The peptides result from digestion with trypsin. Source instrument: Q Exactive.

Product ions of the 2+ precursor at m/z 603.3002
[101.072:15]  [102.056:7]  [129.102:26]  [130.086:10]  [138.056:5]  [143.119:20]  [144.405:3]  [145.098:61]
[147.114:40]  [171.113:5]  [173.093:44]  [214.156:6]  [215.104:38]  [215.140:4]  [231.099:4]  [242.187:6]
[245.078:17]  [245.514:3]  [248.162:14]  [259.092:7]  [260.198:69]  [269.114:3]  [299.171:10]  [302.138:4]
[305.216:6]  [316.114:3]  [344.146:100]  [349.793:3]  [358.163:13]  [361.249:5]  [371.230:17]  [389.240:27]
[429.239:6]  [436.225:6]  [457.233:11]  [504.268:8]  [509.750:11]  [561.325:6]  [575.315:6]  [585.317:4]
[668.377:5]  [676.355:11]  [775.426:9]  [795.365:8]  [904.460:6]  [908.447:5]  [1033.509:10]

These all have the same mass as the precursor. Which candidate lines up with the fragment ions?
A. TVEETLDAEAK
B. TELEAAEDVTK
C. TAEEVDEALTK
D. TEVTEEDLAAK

Option C, TAEEVDEALTK. b and y ions matched: 1 for A, 3 for B, 10 for C and 2 for D.

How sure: near certain
Ions assigned:
147.114: y1
248.162: y2
361.249: y3
561.325: y5
676.355: y6
775.426: y7
904.460: y8
1033.509: y9
173.093: b2
302.138: b3
129.102: y1-H2O
130.086: y1-NH3
145.098: a2
316.114: int DEA
344.146: int EVD
358.163: int EEV
102.056: Imm-E